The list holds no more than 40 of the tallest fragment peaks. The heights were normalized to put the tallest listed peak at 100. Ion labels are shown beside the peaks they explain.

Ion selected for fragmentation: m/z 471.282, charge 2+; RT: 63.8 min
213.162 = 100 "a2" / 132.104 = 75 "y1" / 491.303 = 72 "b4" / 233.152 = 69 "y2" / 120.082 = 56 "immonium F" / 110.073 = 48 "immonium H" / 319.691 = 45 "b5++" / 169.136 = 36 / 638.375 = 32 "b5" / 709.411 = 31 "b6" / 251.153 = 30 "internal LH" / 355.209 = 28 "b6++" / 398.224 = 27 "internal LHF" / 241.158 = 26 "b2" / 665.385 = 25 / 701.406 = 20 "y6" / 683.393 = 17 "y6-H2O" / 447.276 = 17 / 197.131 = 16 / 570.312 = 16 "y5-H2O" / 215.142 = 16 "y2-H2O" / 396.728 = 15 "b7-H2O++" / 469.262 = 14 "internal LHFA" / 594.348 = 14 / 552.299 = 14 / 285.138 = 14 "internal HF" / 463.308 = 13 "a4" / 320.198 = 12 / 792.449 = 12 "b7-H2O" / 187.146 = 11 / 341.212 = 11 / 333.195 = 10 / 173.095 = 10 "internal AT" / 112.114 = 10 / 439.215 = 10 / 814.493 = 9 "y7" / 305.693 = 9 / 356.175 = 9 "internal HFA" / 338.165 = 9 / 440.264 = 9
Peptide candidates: {"[Delta:H(2)C(2)]-TLLHFATL": "high, 85%", "something else": "very low, 15%"}
Matched intensity: 79%
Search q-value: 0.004
Precursor neutral mass: 940.549 Da
Residues whose order the peaks leave open: L3-H4

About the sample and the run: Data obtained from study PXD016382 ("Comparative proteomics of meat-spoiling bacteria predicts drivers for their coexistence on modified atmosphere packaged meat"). Experimental condition: material: bacterial cells; medium: meat simulation medium; time: exponential growth phase. The digest was prepared with trypsin. Measured on Q Exactive HF-X (HCD).